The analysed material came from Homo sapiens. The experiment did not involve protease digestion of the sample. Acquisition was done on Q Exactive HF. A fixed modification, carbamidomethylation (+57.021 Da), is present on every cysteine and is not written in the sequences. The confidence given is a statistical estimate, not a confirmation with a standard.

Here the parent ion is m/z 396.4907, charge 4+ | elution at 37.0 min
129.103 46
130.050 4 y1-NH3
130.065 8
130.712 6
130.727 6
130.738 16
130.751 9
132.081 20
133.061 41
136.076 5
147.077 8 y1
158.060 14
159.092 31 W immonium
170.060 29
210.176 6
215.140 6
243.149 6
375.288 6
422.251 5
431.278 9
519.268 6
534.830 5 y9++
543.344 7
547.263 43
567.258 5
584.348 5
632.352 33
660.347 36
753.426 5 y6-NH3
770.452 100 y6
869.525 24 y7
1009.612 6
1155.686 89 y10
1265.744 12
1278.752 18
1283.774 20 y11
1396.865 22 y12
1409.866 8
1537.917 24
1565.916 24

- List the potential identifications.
  WLKSAKVPERKLQ
How sure: very high, 99%

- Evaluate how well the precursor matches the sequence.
  Taking 396.4912 as the calculated m/z, the error equals -1.1 ppm.

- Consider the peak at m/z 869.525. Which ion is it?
  m/z 869.525 is labelled y7, which refers to the last 7 residues (VPERKLQ), charge 1+.

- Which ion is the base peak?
  That's y6 at m/z 770.452, in other words the last 6 residues (PERKLQ), charge 1+.